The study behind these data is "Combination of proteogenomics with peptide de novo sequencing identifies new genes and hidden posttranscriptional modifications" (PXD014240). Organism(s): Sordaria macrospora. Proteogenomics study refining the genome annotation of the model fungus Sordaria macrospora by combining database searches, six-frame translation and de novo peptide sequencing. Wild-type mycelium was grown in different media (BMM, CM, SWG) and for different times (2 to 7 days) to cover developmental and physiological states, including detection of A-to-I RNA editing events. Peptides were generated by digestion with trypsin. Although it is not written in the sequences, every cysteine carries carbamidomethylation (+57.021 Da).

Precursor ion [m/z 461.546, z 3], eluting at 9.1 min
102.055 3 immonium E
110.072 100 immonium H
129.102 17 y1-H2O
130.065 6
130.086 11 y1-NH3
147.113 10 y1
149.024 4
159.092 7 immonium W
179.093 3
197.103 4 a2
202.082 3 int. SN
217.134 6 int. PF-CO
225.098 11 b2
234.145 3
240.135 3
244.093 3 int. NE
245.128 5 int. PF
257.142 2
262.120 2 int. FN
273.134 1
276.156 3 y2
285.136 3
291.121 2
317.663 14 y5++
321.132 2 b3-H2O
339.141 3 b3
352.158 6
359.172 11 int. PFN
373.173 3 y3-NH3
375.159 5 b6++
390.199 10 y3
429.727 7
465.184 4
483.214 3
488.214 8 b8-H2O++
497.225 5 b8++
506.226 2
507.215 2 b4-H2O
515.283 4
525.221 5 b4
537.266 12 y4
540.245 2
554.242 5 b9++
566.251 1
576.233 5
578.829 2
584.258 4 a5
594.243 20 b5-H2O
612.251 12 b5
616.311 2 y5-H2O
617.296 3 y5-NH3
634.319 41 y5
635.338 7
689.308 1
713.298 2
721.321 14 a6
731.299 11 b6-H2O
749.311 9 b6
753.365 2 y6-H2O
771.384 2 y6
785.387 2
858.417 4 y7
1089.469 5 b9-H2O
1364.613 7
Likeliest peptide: HSNWSHPFNEK
Assignment confidence: confident
Calculated monoisotopic mass: 1381.6163 Da | Explained intensity: 83% | Cleavages seen: 9 of 10 | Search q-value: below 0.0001 | Protein: Reverse transcriptase domain-containing protein (SMACR_06591, A0A8S8ZYK5) | Order not shown by the fragments: H1-S2